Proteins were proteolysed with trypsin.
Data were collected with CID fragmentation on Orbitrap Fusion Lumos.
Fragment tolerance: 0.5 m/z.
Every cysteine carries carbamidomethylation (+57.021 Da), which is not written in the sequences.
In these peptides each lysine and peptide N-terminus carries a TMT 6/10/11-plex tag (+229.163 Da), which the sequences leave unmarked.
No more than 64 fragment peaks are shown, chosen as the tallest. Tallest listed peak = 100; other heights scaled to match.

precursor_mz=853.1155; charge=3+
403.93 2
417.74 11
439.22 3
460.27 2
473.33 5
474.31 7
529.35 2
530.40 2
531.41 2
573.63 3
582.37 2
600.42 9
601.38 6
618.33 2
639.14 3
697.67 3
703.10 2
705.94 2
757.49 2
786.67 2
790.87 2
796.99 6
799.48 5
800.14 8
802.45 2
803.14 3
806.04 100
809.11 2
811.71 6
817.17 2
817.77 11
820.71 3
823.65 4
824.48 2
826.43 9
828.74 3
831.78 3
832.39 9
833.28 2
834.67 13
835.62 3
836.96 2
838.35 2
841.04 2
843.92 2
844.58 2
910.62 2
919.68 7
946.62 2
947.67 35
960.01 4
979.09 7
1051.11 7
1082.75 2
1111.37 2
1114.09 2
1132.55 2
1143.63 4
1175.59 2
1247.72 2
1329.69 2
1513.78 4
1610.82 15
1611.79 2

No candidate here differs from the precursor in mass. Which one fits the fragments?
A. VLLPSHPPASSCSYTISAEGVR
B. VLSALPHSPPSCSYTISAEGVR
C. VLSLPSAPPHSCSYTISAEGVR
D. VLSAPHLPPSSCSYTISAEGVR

D, which is VLSAPHLPPSSCSYTISAEGVR. Totals of matched b and y ions: 9 for A, 14 for B, 9 for C and 19 for D.

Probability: 0.99
Ion assignments: y15++ = 806.04, b7 = 947.67, y15 = 1610.82, b6 = 834.67, b6++ = 417.74, b4 = 600.42, y8 = 832.39, b7++ = 474.31, a7 = 919.68, y15-H2O++ = 796.99, y14 = 1513.78, b6 isotope = 835.62, y10 = 1082.75, b3 = 529.35, y6 = 618.33, y15 isotope = 1611.79, y14++ = 757.49, b19++ = 1114.09, y8 isotope = 833.28, y12 = 1329.69